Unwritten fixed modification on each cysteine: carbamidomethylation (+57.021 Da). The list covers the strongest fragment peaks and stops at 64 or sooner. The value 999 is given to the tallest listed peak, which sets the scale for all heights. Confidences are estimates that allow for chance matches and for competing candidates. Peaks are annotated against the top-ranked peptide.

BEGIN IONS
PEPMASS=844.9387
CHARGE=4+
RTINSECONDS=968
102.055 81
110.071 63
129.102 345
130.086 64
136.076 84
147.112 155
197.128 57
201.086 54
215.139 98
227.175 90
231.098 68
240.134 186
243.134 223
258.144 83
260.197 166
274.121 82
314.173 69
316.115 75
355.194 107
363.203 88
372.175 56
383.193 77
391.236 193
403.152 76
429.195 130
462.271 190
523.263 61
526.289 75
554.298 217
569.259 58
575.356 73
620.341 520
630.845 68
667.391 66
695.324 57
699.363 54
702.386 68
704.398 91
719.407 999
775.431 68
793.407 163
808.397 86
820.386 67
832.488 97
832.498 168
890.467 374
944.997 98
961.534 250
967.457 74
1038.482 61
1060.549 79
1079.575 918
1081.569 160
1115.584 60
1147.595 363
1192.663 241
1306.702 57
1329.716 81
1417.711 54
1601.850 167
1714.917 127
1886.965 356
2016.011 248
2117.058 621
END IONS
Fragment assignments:
102.055,immonium E
110.071,immonium H
129.102,y1-H2O+
130.086,y1-NH3+
136.076,immonium Y
147.112,y1+
197.128,internal LT-H2O
201.086,internal EA
215.139,internal LT
231.098,internal TE
240.134,b2-H2O+
243.134,internal LE
258.144,b2+
260.197,y2+
314.173,internal LEA
316.115,internal EAD
355.194,b3+
363.203,internal PPPA
391.236,y3+
429.195,internal LEAD
462.271,internal PPPAV
526.289,internal PSEVL
554.298,y4+
575.356,internal PPPAVL
620.341,b6+
630.845,b12++
667.391,y5+
702.386,b7-NH3+
719.407,b7+
832.488,b8+
961.534,b9+
1079.575,y9+
1115.584,y20++
1147.595,b11+
1192.663,y10+
1329.716,y11+
1601.850,y14+
1714.917,y15+
1886.965,y17+
2016.011,y18+
2117.058,y19+
Peptide candidates:
  KEPPPAVLEADLTEGDLANSHLPSEVLYMLK - confident
PTMs: none
Molecular formula: C151H242N36O49S
Mass error: -0.4 ppm
Bonds covered: 20 of 30
Precursor neutral mass: 3375.726 Da
Residues whose order the peaks leave open: K1-E2, P4-A6, A10-D11, G15-D16, A18-S20, P23-V26

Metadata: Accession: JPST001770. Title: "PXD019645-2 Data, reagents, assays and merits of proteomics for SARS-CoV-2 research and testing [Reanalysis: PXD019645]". Enzymatic digestion was performed using trypsin. These spectra were measured on Orbitrap Fusion Lumos.